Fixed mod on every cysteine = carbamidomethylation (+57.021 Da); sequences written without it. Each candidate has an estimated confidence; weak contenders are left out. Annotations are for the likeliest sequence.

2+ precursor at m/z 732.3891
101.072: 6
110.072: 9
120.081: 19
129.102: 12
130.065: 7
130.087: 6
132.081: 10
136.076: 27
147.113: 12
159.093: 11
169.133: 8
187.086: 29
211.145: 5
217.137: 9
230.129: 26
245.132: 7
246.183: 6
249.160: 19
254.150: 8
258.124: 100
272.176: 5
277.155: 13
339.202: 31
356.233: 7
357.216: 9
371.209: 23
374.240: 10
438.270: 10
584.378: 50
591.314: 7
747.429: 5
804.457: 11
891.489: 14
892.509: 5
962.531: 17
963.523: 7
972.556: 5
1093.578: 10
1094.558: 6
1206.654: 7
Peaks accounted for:
  101.072 immonium Q
  129.102 y1-H2O
  130.087 y1-NH3
  136.076 immonium Y
  147.113 y1
  159.093 immonium W
  211.145 internal PL
  217.137 internal LM-CO
  230.129 a2
  245.132 internal LM
  246.183 y2
  258.124 b2
  339.202 internal PLQ
  357.216 y3-NH3
  371.209 b3
  374.240 y3
  438.270 internal PLQV
  584.378 y5
  804.457 y7
  891.489 y8
  962.531 y9
  1093.578 y10
  1206.654 y11
Likeliest peptide: AWLMASGYPLQVK, 99%
Calculated monoisotopic mass: 1462.7643 Da; Precursor mass error: -0.4 ppm; Bond coverage: 9 of 12; Protein match: Splicing factor, arginine/serine-rich 14 (Predicted) (Sugp2, A6KA71); Residues: 523-535; Organism: Rattus norvegicus

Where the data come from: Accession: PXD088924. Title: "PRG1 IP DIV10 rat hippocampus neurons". Biological source: Rattus norvegicus. The sample: material: primary hippocampal neurons, immunoprecipitate; time: 10 days in vitro. Protease: trypsin. MS instrument: Q Exactive HF-X. The peak lists were processed by MaxQuant, which moves fragments of known charge to their 1+ m/z.